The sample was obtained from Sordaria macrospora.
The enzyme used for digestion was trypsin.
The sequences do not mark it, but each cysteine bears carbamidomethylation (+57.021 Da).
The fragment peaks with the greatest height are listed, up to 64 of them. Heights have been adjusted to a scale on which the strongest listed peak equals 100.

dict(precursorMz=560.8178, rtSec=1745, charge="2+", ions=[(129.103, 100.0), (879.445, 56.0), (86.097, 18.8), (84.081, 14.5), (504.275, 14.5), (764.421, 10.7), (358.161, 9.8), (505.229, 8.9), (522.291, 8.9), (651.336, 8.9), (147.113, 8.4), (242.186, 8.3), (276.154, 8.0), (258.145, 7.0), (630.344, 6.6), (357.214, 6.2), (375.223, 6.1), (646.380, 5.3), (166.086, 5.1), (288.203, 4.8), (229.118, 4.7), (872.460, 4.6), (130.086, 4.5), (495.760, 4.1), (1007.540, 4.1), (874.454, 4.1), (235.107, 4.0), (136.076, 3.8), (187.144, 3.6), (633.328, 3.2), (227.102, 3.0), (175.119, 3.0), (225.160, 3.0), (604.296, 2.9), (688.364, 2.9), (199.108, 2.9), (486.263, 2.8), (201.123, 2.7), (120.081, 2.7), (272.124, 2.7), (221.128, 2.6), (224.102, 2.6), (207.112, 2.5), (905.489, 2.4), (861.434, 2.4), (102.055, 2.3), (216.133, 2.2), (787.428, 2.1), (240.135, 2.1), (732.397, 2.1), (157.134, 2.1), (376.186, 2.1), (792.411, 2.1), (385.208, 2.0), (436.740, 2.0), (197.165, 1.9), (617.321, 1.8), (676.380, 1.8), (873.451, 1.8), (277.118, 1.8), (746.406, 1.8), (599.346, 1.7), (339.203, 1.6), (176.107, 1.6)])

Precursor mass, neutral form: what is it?
1119.621 Da, calculated as (m/z − 1.00728) × 2.

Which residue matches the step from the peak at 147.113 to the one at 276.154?
Delta = 129.041; match: glutamate (E) (residue mass 129.043).

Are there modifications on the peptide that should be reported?
No, there is none to report.

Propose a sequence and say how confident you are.
* LKDIEFVEK: 99%

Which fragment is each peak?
{"147.113": "y1", "276.154": "y2", "375.223": "y3", "522.291": "y4", "651.336": "y5", "764.421": "y6", "879.445": "y7", "1007.540": "y8", "504.275": "y8++", "242.186": "b2", "357.214": "b3", "599.346": "b5", "746.406": "b6", "129.103": "y1-H2O", "130.086": "y1-NH3", "258.145": "y2-H2O", "633.328": "y5-H2O", "861.434": "y7-H2O", "495.760": "y8-NH3++", "225.160": "b2-NH3", "339.203": "b3-H2O", "201.123": "int(DI-CO)", "229.118": "int(DI)", "277.118": "int(EF)", "358.161": "int(DIE)", "376.186": "int(EFV)", "505.229": "int(DIEF)", "84.081": "Imm-K-NH3", "86.097": "Imm-L/I", "102.055": "Imm-E", "120.081": "Imm-F"}

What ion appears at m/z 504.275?
m/z 504.275 is y8++: the last 8 residues (KDIEFVEK), charge 2+.

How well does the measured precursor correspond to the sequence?
From the calculated m/z, 560.8161, an error of +3.1 ppm follows.

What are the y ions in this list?
y1, y2, y3, y4, y5, y6, y7 and y8.

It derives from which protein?
Obg-like ATPase 1 (SMACR_04940, A0A8S8ZFH1), residues 360 to 368.